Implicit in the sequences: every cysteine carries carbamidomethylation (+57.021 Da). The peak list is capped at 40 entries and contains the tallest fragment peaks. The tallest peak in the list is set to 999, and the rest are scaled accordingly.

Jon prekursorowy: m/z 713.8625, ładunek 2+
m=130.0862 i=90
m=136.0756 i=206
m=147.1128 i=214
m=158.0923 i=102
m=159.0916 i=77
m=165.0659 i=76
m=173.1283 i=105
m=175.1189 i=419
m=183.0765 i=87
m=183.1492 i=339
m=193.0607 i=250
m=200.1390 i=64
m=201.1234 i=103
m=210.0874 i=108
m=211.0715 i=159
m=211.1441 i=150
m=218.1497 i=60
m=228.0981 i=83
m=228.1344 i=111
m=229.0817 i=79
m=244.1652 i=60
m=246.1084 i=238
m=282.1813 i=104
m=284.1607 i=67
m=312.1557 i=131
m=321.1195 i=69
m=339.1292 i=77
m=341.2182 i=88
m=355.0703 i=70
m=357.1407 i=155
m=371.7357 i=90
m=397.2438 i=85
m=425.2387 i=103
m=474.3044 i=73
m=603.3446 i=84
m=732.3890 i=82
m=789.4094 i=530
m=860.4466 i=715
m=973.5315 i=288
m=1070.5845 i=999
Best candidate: (ac)-EGQPLAGEEVSIR
Reliability: 99%
Molecular formula: C60H99N17O23
Share of listed intensity explained: 65%
Bond coverage: 9 of 12
Precursor neutral mass: 1425.710 Da
Interpreted peaks: {"1070.5845": "y10", "860.4466": "y8", "789.4094": "y7", "175.1189": "y1", "183.1492": "internal PL-28", "973.5315": "y9", "211.0715": "b2-18", "357.1407": "b3", "211.1441": "internal PL", "173.1283": "internal SI-28", "282.1813": "internal PLA", "201.1234": "internal SI", "158.0923": "y1-17", "603.3446": "y5", "732.3890": "y6", "229.0817": "b2", "339.1292": "b3-18", "474.3044": "y4"}

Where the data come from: Sample: Homo sapiens. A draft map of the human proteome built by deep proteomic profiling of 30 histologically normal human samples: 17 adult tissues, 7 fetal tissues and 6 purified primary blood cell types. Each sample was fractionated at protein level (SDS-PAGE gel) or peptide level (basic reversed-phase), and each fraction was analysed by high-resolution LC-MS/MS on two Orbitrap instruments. Recorded for this sample: clinical group: histologically normal; time: fetal; material: heart; extract: SDS-PAGE gel protein fractionation; method: gel fractionation, LTQ Orbitrap Velos; fraction: 07. Protease used: trypsin. Fragmentation by HCD.